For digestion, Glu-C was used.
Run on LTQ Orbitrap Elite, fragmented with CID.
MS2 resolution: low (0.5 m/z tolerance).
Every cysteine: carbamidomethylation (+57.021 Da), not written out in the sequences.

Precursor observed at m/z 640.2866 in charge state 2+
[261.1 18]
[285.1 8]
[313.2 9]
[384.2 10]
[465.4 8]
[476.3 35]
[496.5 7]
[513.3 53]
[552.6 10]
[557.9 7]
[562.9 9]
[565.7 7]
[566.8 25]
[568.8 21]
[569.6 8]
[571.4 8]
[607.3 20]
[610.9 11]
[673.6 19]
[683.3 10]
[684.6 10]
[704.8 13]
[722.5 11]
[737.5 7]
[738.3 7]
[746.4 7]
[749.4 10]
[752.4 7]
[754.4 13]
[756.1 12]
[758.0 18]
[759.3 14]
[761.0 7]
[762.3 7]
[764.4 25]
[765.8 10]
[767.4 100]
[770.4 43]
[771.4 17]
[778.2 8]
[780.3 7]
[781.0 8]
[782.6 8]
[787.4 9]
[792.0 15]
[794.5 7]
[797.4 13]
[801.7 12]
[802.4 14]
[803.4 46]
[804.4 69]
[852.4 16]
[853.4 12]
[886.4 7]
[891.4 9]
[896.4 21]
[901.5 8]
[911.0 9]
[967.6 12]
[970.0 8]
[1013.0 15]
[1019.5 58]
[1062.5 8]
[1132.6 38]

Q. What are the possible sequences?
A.
  AQLAECMSQLE (0.99)

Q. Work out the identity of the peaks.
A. 767.4 is y6; 804.4 is b7; 1019.5 is b9; 513.3 is b5; 1132.6 is b10; 476.3 is y4; 896.4 is y7; 607.3 is y5; 261.1 is y2; 384.2 is b4; 313.2 is b3; 891.4 is b8; 787.4 is b7-NH3; 1062.5 is y9-H2O

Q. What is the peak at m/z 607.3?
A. m/z: 607.3 | Ion: y5 | Description: the last 5 residues (MSQLE), charge 1+

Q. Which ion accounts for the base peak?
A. m/z: 767.4 | Ion: y6 | Description: the last 6 residues (CMSQLE), charge 1+

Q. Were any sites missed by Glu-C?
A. 1, namely after E5.